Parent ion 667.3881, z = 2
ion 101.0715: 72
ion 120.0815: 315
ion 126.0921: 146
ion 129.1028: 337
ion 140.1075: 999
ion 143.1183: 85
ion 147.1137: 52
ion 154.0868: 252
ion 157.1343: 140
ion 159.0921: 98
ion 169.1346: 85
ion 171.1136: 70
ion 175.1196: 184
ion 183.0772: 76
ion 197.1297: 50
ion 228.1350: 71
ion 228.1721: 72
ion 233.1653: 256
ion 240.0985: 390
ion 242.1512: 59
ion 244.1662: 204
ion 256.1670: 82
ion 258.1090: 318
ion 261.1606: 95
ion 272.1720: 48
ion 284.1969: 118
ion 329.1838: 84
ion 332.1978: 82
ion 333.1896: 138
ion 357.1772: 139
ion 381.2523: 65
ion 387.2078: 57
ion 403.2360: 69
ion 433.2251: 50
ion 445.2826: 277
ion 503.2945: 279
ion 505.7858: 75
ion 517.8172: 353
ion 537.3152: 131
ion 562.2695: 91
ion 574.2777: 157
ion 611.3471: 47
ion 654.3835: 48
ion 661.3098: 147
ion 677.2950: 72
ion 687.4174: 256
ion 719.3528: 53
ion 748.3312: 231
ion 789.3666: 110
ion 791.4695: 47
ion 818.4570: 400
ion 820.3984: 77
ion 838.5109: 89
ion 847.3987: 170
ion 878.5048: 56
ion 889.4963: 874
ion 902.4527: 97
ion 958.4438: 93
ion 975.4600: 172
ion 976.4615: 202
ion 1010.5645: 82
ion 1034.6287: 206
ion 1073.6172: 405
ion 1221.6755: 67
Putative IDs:
#1 LFK[Propionyl]AMK[Propionyl]GLGTR 90%
PTMs: propionylation on K3 and propionylation on K6; Molecular formula: C61H104N16O15S; Monoisotopic mass: 1332.7588 Da; Error: +2.1 ppm; Share of listed intensity explained: 36%; Bonds covered: 7 of 10; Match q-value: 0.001; Protein's organism: Homo sapiens; Measured neutral mass: 1332.762 Da; Residues the ladder does not order: L1-F2, G7-L8, G9-T10
Identified fragments: y1+ 175.1196, y3+ 333.1896, y5+ 503.2945, y6+ 687.4174, y7+ 818.4570, y8+ 889.4963, y9+ 1073.6172, y9++ 537.3152, b2+ 261.1606, b3+ 445.2826, a2+ 233.1653, int GLG 228.1350, int GLGT 329.1838, int K[Propionyl]AM 387.2078, int FK[Propionyl]A 403.2360, imm F 120.0815

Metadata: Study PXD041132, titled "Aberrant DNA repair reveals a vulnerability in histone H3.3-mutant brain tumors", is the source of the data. The sample was prepared from Homo sapiens. Experimental condition: strain: U2OS; material: cells (histone gel bands from total extract). The protease here was trypsin. The instrument in this experiment was Q Exactive HF; ions were fragmented by HCD.